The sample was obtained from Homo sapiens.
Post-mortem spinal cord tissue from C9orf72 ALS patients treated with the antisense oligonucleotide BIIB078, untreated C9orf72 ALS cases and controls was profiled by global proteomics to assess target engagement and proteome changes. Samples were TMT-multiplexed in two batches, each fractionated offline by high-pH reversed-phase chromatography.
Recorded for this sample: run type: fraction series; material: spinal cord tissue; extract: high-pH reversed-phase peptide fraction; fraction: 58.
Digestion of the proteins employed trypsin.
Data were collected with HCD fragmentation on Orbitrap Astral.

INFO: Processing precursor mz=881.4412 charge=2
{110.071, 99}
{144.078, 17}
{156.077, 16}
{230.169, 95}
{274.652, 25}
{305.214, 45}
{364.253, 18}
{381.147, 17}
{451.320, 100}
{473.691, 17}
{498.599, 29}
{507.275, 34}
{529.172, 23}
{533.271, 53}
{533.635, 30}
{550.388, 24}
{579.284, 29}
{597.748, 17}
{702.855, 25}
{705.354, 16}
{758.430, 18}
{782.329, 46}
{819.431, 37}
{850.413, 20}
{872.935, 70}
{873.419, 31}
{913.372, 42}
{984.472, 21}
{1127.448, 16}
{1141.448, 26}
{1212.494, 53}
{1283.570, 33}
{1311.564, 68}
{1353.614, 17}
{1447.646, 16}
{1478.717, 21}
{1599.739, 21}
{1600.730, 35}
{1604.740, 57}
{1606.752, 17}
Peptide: [TMTpro]-SDC[Carbamidomethyl]DMNNAVK[TMTpro]
Estimated confidence: 99%
Other contenders: none
Modifications: a TMTpro tag on the N-terminus, carbamidomethylation on C3 and a TMTpro tag on K10; Molecular formula: C59[13C]14H122N16[15N]4O25S2; Theoretical neutral mass: 1760.8683 Da; Share of listed intensity explained: 41%; Bonds covered: 6 of 9; Protein match: 4-trimethylaminobutyraldehyde dehydrogenase (ALDH9A1, P49189); Position in protein: 265-274; Neutral mass: 1760.868 Da; Specificity: one end was not made by the enzyme
Peak annotations: 451.320 y1, 872.935 prec-NH3^2, 1311.564 b9, 1212.494 b8, 782.329 b4, 305.214 whole tag, 913.372 b5, 507.275 b2, 1283.570 a9, 1141.448 b7, 550.388 y2, 364.253 a1, 1353.614 y9-NH3